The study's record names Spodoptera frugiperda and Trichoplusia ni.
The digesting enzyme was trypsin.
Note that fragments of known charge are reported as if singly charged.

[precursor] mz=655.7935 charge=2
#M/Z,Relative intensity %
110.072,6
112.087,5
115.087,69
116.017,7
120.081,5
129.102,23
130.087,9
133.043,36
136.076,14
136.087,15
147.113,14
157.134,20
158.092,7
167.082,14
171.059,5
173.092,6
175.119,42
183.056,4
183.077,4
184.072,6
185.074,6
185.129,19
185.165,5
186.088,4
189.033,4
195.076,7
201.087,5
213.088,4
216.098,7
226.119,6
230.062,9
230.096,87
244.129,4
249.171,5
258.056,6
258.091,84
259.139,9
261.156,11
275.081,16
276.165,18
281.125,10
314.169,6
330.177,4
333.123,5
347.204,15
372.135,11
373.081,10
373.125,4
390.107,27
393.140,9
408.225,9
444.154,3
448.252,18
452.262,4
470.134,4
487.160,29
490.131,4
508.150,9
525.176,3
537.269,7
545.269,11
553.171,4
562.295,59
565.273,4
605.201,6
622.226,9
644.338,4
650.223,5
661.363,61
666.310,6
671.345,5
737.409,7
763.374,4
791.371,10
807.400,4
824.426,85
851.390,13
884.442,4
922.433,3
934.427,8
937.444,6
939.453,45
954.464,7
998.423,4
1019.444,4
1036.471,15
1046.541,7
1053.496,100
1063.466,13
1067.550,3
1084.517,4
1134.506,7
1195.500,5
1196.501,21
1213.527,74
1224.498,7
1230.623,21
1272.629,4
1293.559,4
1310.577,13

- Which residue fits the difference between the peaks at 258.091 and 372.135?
  That is a gap of 114.044, so it matches asparagine (N) (residue mass 114.043).

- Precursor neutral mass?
  1309.572 Da, found by subtracting 1.00728 from the m/z and multiplying the difference by 2.

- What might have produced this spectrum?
  PC(cam)NDYVNTATR 99%

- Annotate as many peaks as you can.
  1053.496 is y9; 230.096 is a2; 824.426 is y7; 258.091 is b2; 1213.527 is y10; 661.363 is y6; 562.295 is y5; 939.453 is y8; 175.119 is y1; 133.043 is imm. C(cam); 487.160 is b4; 390.107 is int. C(cam)ND; 1196.501 is y10-NH3; 448.252 is y4; 276.165 is y2; 275.081 is int. C(cam)N; 1036.471 is y9-NH3; 347.204 is y3; 136.076 is imm. Y; 1310.577 is p; 545.269 is y5-NH3; 372.135 is b3; 259.139 is y2-NH3; 622.226 is a5; 393.140 is int. NDY; 158.092 is y1-NH3; 216.098 is int. NT; 173.092 is int. TA; 650.223 is b5; 112.087 is imm. R-NH3; 553.171 is int. C(cam)NDY; 470.134 is b4-NH3; 807.400 is y7-NH3; 644.338 is y6-NH3; 330.177 is y3-NH3; 922.433 is y8-NH3

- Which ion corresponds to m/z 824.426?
  m/z: 824.426 | Ion: y7 | Description: the last 7 residues (YVNTATR), charge 1+

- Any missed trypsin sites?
  No site was missed.